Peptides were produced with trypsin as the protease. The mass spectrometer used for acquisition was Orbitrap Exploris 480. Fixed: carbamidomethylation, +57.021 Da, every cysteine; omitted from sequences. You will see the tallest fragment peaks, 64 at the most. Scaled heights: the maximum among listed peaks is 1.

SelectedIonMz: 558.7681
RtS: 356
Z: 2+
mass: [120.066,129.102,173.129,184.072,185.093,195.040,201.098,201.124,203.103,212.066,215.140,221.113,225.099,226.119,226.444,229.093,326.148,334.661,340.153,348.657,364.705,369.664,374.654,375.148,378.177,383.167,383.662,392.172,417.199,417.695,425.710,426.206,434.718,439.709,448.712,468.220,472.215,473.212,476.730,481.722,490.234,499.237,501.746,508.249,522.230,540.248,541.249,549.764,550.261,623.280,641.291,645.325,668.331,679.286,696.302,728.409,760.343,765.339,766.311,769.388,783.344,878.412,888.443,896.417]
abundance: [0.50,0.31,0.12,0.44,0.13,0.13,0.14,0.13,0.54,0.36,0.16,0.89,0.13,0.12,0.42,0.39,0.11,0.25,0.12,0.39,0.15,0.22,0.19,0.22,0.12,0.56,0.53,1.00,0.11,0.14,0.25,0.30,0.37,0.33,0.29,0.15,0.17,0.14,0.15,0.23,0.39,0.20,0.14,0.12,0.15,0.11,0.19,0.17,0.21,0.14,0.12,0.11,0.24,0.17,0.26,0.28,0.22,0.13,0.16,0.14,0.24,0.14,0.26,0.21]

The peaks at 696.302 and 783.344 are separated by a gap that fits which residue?
The step is 87.042; serine (S) has residue mass 87.032 and matches it.

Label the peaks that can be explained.
y1+ at 120.066, y2+ at 221.113, y6+ at 645.325, y7+ at 760.343, y8+ at 888.443, y9++ at 501.746, b2+ at 229.093, b4+ at 472.215, b6+ at 696.302, b6++ at 348.657, b7+ at 783.344, b7++ at 392.172, b8+ at 896.417, b8++ at 448.712, b9++ at 499.237, y2-H2O+ at 203.103, b2-NH3+ at 212.066, b6-NH3+ at 679.286, b7-NH3+ at 766.311, b7-H2O++ at 383.167, b7-NH3++ at 383.662, b8-H2O+ at 878.412, b8-H2O++ at 439.709, b9-H2O++ at 490.234, a2+ at 201.098, p-H2O++ at 549.764, int SL-CO at 173.129, int SL at 201.124, int LT at 215.140, int SH at 225.099, int KDSH at 468.220, p-H2O++ M+1 at 550.261

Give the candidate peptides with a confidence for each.
NNKDSHSLTT [0.99]

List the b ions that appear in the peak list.
b2, b4, b6, b7, b8 and b9.

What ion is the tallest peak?
Ion b7++ is the peak at m/z 392.172: the first 7 residues (NNKDSHS), charge 2+.

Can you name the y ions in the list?
y1, y2, y6, y7, y8 and y9.